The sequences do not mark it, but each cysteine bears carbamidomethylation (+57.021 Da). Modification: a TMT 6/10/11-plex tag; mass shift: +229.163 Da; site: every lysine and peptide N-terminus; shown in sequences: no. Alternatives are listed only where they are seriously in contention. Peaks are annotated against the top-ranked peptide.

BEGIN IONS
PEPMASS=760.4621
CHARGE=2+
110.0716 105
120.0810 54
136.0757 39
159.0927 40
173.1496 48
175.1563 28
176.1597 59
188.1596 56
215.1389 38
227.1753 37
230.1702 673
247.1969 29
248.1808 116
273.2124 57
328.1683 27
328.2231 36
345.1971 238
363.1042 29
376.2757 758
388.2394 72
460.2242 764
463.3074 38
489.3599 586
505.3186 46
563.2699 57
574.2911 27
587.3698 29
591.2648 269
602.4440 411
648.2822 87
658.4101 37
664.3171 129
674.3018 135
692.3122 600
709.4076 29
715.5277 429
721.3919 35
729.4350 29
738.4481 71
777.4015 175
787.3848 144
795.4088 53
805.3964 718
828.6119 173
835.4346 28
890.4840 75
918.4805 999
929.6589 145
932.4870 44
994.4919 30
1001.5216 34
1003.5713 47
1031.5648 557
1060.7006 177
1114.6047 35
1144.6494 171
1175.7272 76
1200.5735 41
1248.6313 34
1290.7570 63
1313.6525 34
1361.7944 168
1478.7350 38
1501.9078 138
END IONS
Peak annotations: 376.2757: y1 +K | 489.3599: y2 +I | 602.4440: y3 +I | 715.5277: y4 +L | 828.6119: y5 +I | 929.6589: y6 +T | 1060.7006: y7 +M | 1175.7272: y8 +D | 345.1971: b1 +D | 460.2242: b2 +D | 591.2648: b3 +M | 692.3122: b4 +T | 805.3964: b5 +I | 918.4805: b6 +L | 1031.5648: b7 +I | 1144.6494: b8 +I | 674.3018: b4-H2O | 787.3848: b5-H2O | 563.2699: a3 | 664.3171: a4 | 777.4015: a5 | 890.4840: a6 | 1003.5713: a7 | 215.1389: internal TI | 227.1753: internal IL | 328.2231: internal TIL | 230.1702: tag ion
Top hit: DDMTILIIK - almost certain
Mods: only the fixed ones; Theoretical neutral mass: 1518.9097 Da; Mass error: -0.0 ppm; Cleavages seen: 8 of 8; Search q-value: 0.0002; Stretches of unproven order: none

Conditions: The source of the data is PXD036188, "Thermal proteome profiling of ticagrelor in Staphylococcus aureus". The sample derives from Staphylococcus aureus. Cells or lysate treated with ticagrelor doses, heated across a temperature range; soluble protein collected, processed by modified SP3, trypsin-digested, TMT-labelled, analysed by shotgun LC-MS/MS on a Q Exactive Orbitrap. Sample details: tmt mix: ticagrelor doses and temperatures (2D thermal proteome profiling). Enzyme: trypsin. Instrument used: Q Exactive.